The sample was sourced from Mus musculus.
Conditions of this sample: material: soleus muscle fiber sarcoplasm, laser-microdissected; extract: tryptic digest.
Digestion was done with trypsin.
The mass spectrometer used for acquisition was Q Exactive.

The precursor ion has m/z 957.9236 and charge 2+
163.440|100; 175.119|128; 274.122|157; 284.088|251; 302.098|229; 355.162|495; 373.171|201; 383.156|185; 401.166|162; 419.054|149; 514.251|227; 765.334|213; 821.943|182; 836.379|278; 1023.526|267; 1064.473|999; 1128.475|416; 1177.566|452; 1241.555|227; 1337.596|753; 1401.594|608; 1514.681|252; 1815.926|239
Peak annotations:
1064.473: y8-CH4SO
1337.596: y10-CH4SO
1401.594: y10
1177.566: y9-CH4SO
1128.475: y8
836.379: y6
1514.681: y11
284.088: b3-H2O
302.098: b3
514.251: b5
1241.555: y9
765.334: y5
373.171: a4
383.156: b4-H2O
401.166: b4
274.122: internal LC[+57.0215]
175.119: y1
Peptide: EGDVLC[+57.0215]IYEAEM[+15.9949]QWR
Estimated confidence: secure
Modified residues: carbamidomethylation on C6 and oxidation on M12; Theoretical neutral mass: 1913.8288 Da; Intensity explained: 80%; Backbone bonds with an ion: 8 of 14; Protein: NADH dehydrogenase [ubiquinone] 1 beta subcomplex subunit 10 (Ndufb10, Q9DCS9); Taxon: Mus musculus; Neutral mass: 1913.833 Da